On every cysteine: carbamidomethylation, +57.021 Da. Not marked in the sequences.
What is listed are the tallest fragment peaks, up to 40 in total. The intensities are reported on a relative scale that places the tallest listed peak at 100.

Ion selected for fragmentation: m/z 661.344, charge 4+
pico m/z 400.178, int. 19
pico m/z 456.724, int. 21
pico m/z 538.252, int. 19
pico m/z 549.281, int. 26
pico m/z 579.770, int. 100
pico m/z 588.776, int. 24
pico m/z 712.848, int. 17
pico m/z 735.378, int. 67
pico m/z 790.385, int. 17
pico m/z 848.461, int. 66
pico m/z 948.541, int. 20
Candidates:
#1 RFDHNEIYTYIGSVVISVNPYR - 90%
Molecular formula: C121H180N32O35
Monoisotopic mass: 2641.3289 Da
Intensity explained: 86%
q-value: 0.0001
Source protein: Unconventional myosin-Ib (Myo1b, P46735)
Position in protein: 38-59
Measured neutral mass: 2641.347 Da
What each peak is:
* 400.178 = b6++
* 456.724 = b7++
* 538.252 = b8++
* 549.281 = y4
* 579.770 = b9-H2O++
* 588.776 = b9++
* 735.378 = y6
* 848.461 = y7

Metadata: In terms of species, the sample is from Mus musculus. The sample: strain: GAN-KP gastric cancer cells; material: extracellular vesicles from conditioned medium. The digestion used trypsin. Which instrument? Q Exactive.